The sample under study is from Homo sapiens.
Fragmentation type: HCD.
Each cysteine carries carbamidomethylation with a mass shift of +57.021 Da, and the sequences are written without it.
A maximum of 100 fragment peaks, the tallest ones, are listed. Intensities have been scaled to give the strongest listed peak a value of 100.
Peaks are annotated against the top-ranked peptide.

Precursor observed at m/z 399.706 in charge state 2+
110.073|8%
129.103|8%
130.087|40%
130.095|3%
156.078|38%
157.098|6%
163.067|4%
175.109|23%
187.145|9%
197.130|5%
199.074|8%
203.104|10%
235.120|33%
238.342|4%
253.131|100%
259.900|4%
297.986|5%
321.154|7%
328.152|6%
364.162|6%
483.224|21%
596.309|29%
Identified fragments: y2 = 253.131 | y1 = 156.078 | y2-H2O = 235.120 | y5 = 596.309 | a2 = 175.109 | y4 = 483.224 | b2 = 203.104 | H immonium = 110.073 | int TEP = 328.152 | y3-H2O = 364.162
Possible sequences:
* TTITEPH 98%
Molecular formula: C34H55N9O13
Share of listed intensity explained: 73%
Backbone bonds with an ion: 4 of 6
Neutral mass: 797.397 Da
Order not shown by the fragments: T4-E5